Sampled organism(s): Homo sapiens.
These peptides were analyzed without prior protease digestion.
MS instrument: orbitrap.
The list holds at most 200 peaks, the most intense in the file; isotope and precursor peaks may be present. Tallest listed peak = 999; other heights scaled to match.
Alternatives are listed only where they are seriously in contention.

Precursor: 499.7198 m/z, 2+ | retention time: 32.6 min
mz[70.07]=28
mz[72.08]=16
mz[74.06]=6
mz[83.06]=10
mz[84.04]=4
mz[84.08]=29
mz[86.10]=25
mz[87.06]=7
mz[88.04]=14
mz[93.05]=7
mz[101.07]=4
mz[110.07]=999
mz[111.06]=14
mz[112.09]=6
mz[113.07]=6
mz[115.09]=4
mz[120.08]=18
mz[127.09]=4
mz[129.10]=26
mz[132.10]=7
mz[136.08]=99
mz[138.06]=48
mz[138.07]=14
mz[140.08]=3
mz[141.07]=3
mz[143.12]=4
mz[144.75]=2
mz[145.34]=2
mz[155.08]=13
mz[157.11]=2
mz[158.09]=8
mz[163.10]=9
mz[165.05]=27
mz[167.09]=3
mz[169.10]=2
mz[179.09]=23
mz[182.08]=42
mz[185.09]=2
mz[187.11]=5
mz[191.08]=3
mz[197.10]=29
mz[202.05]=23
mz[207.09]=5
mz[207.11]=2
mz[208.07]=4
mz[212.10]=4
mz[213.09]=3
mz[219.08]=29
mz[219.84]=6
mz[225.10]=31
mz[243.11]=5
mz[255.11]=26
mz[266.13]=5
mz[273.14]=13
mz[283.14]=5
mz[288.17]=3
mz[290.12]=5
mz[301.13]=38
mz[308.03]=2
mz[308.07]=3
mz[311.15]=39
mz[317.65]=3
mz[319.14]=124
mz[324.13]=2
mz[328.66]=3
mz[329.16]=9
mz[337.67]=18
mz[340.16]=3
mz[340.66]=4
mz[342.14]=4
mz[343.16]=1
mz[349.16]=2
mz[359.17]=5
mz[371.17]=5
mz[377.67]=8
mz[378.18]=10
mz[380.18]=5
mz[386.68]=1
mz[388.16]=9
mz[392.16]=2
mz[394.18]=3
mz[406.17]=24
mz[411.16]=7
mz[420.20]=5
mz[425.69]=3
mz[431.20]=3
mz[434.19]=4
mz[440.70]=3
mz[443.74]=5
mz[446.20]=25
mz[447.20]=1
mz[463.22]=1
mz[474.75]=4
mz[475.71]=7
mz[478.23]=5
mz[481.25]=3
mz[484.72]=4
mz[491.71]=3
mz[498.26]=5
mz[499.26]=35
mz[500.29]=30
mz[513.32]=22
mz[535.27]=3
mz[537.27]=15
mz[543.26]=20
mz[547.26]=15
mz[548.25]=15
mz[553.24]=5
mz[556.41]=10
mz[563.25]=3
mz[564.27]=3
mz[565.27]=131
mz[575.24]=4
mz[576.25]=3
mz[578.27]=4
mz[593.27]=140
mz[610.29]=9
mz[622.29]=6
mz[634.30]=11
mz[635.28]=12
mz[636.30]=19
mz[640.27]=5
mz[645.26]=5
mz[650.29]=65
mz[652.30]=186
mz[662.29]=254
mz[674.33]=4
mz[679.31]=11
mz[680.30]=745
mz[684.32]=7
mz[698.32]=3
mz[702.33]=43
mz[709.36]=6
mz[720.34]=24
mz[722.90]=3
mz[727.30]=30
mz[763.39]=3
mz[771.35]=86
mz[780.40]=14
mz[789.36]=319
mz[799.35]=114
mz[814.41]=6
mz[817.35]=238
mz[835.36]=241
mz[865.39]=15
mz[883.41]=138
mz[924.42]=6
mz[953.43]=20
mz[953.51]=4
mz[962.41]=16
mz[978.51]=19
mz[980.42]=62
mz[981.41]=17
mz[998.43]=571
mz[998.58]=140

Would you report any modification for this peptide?
No.

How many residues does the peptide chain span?
Number of residues: 8.

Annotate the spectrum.
y1 +Y: 182.08
y2 +H: 319.14
y3 +S: 406.17
y4 +F: 553.24
y5 +S: 640.27
y6 +S: 727.30
y7 +R: 883.41
b3 +DRS: 359.17
b4 +S: 446.20
b5 +F: 593.27
b6 +S: 680.30
b6++: 340.66
b7 +H: 817.35
y2-H2O: 301.13
y3-H2O: 388.16
y7-H2O: 865.39
b2-NH3: 255.11
b3-NH3: 342.14
b6-H2O: 662.29
b7-H2O: 799.35
a1: 88.04
a5: 565.27
a6: 652.30
a7: 789.36
precursor: 998.43
SH-CO internal: 197.10
SH-H2O internal: 207.09
SH internal: 225.10
imm H: 110.07
imm R-NH3: 112.09
imm F: 120.08
imm Y: 136.08
b4 M+1: 447.20

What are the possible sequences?
DRSSFSHY
Confidence: confident, 99%

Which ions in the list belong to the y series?
y1, y2, y3, y4, y5, y6 and y7.

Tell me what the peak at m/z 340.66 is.
Identity of m/z 340.66: b6++ - the first 6 residues (DRSSFS), charge 2+.

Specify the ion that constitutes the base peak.
The ion imm H gives the peak at m/z 110.07; it corresponds to the immonium ion of histidine.

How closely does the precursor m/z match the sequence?
The theoretical m/z is 499.7200, which gives an error of -0.3 ppm.